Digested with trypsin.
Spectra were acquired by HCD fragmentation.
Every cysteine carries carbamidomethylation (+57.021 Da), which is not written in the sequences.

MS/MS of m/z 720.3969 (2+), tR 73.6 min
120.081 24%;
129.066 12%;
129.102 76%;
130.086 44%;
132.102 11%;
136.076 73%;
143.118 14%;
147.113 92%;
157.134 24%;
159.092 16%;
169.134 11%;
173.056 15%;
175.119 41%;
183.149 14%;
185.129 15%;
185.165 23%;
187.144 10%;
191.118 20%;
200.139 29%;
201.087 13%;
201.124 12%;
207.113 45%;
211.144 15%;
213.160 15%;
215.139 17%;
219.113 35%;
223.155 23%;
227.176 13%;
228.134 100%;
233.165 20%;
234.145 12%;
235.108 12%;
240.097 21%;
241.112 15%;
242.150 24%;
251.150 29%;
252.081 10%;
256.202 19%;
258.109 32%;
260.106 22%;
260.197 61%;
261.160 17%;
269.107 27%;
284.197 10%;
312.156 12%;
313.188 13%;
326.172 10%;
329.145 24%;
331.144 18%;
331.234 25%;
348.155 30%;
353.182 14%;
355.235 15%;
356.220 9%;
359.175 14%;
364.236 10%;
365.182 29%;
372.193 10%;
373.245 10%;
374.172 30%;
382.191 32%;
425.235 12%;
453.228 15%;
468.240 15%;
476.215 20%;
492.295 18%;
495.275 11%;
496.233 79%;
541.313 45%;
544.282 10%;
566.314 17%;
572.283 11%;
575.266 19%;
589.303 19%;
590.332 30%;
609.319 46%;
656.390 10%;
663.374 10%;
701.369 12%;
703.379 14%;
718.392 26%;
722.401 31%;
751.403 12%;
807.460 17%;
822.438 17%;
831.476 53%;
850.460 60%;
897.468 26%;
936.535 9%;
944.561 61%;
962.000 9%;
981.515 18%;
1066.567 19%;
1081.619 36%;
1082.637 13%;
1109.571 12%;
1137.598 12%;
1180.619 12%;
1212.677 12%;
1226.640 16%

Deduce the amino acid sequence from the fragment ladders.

With m/z 720.3969 and charge 2+, the precursor has a neutral mass of 1438.779 Da.

y series, read from the C-terminus, beginning at water plus a proton (19.018):
y1 147.113: +128.095 = K
y2 260.197: +113.084 = L/I
y3 331.234: +71.037 = A
y5 590.332: +259.098 = a gap that fits C(+57.02) + V, or M + Q (order open)
y6 718.392: +128.060 = Q
y7 831.476: +113.084 = L/I
y8 944.561: +113.085 = L/I
y9 1081.619: +137.058 = H
From the last y ion to the intact peptide (MH+): 358.17 = a stretch that the mass alone does not identify

b ions, from the N-terminus, starting at a proton (1.007):
b2 228.134: +227.127 = a gap that fits A + R, or L/I + N, or Q + V (order open)
b3 359.175: +131.041 = M
b4 496.233: +137.058 = H
b5 609.319: +113.086 = L/I
b6 722.401: +113.082 = L/I
b7 850.460: +128.059 = Q
b9 1109.571: +259.111 = a gap that fits C(+57.02) + V, or M + Q (order open)
From the last b ion to the whole peptide (MH+ - H2O): 312.20 = tentatively R + R

Reading, N- to C-terminus: [227.127]MHLLQ[259.111]ALK (unresolved stretches are given as masses). Leu and Ile weigh the same, so both are written L.

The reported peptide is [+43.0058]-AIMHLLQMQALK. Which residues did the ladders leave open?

[+43.0058]-AI accounts for the 227.127 gap (calc. 227.127).
MQ accounts for the 259.111 gap (calc. 259.099).
The whole peptide comes to 1438.779 Da, against 1438.779 measured.

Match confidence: 99%
Matched peaks:
* 129.10 = y1-H2O
* 130.09 = y1-NH3
* 147.11 = y1
* 200.14 = a2
* 228.13 = b2
* 260.20 = y2
* 313.19 = internal-QAL
* 331.14 = internal-MQA
* 331.23 = y3
* 355.24 = internal-LLQ
* 359.18 = b3
* 364.24 = internal-HLL
* 382.19 = internal-IMH
* 468.24 = a4
* 492.30 = internal-HLLQ
* 495.28 = internal-IMHL
* 496.23 = b4
* 541.31 = y9^2+
* 590.33 = y5
* 609.32 = b5
* 663.37 = y11^2+
* 701.37 = y6-NH3
* 718.39 = y6
* 722.40 = b6
* 831.48 = y7
* 850.46 = b7
* 944.56 = y8
* 1081.62 = y9
* 1109.57 = b9